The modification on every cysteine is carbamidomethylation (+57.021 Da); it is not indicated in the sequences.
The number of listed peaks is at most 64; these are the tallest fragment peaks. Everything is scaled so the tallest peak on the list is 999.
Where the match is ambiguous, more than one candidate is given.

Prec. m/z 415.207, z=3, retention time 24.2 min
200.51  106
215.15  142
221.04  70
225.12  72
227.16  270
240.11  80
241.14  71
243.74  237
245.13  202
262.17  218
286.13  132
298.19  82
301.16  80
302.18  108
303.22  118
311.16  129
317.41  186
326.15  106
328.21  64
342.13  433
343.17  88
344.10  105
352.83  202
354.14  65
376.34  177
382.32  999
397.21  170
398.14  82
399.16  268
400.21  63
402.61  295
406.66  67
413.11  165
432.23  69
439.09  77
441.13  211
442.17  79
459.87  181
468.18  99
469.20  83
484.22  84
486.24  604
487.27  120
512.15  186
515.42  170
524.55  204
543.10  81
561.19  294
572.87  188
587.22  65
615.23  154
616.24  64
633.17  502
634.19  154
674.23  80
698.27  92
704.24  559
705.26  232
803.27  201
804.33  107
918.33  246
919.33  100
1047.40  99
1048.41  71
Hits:
* VPEDVAFSHSR	99%
Mods: none
Theoretical neutral mass: 1242.5993 Da
Share of listed intensity explained: 62%
Bond coverage: 9 of 10
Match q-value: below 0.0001
Neutral mass: 1242.599 Da
Order not shown by the fragments: S10-R11
Matched peaks: 221.04 (b4++), 243.74 (y4++), 245.13 (y2-NH3+), 262.17 (y2+), 298.19 (a3+), 317.41 (y5++), 326.15 (b3+), 352.83 (y6++), 382.32 (y10+++), 399.16 (y3+), 400.21 (y3+ isotope), 402.61 (y7++), 441.13 (b4+), 442.17 (b4+ isotope), 459.87 (y8++), 468.18 (y4-H2O+), 486.24 (y4+), 487.27 (y4+ isotope), 524.55 (y9++), 572.87 (y10++), 633.17 (y5+), 634.19 (y5+ isotope), 704.24 (y6+), 705.26 (y6+ isotope), 803.27 (y7+), 804.33 (y7+ isotope), 918.33 (y8+), 919.33 (y8+ isotope), 1047.40 (y9+), 1048.41 (y9+ isotope)

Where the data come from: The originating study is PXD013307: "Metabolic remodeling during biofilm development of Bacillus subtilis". The specimen is from Bacillus subtilis subsp. subtilis NCIB 3610 = ATCC 6051 = DSM 10. Sample conditions: strain: NCIB 3610; material: pellicle biofilm cells; time: 28 h. Digestion was done with trypsin. Fragmentation was carried out by HCD. Expect fragment mass errors of up to 0.5 m/z.